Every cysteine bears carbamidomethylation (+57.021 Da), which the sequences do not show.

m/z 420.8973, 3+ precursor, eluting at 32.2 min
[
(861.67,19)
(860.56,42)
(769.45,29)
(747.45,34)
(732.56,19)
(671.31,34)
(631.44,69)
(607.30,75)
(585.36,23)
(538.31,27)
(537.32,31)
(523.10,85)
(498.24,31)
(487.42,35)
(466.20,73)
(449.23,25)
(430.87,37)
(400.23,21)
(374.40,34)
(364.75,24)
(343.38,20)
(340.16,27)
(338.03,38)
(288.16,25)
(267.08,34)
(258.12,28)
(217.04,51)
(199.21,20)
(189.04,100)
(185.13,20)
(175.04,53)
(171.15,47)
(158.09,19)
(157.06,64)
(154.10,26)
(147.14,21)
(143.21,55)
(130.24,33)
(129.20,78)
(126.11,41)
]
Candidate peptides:
#1 SEALLSRVEEK, 98%
PTMs: none
Elemental formula: C53H93N15O20
Explained intensity: 39%
Cleavages seen: 5 of 10
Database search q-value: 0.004
Peak labels: [(129.20, "y1-H2O"), (147.14, "y1"), (189.04, "a2"), (199.21, "b2-H2O"), (217.04, "b2"), (258.12, "y2-H2O or b5 2+"), (288.16, "b3"), (374.40, "y6 2+"), (430.87, "y7 2+"), (487.42, "y8 2+"), (523.10, "y9 2+"), (747.45, "y6"), (860.56, "y7"), (861.67, "y7 iso1")]

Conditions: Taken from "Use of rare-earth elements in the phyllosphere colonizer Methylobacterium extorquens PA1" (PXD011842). The sample comes from Methylorubrum extorquens PA1. Experimental condition: strain: PA1; material: bacterial cells. Digested with trypsin. For these measurements the instrument was Orbitrap Fusion and fragmentation was done by HCD. Fragments were measured at unit resolution, so match them within 0.5 m/z.